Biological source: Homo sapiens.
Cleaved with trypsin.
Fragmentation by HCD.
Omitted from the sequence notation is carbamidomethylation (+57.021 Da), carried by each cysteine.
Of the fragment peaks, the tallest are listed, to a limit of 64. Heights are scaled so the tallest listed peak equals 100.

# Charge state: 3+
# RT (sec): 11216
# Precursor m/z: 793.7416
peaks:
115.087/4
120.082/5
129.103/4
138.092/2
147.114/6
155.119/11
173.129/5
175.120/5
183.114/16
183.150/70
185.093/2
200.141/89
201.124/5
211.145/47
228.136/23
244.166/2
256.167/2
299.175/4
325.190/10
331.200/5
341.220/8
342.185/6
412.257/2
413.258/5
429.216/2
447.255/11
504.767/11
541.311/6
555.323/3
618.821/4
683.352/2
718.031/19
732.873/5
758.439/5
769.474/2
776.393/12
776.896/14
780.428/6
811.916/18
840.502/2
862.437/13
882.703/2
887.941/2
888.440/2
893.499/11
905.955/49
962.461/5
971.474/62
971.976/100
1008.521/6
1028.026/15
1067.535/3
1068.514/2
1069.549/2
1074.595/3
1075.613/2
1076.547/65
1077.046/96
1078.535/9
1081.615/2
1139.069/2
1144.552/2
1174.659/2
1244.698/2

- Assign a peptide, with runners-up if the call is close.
  NLPIMSTASVEIDDALYSRQR
Posterior probability: 0.99

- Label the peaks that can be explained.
  175.12 y1, 893.50 y7, 447.26 y7^2, 1008.52 y8, 504.77 y8^2, 618.82 y10^2, 683.35 y11^2, 732.87 y12^2, 776.39 y13^2, 811.92 y14^2, 862.44 y15^2, 905.96 y16^2, 971.47 y17^2, 1028.03 y18^2, 1076.55 y19^2, 718.03 y19^3, 228.14 b2, 325.19 b3, 962.46 y17-H2O^2, 1067.54 y19-H2O^2, 200.14 a2, 183.15 int LP-CO, 211.15 int LP, 342.19 int PIM, 429.22 int PIMS, 776.90 y13^2 iso1, 971.98 y17^2 iso1, 1077.05 y19^2 iso1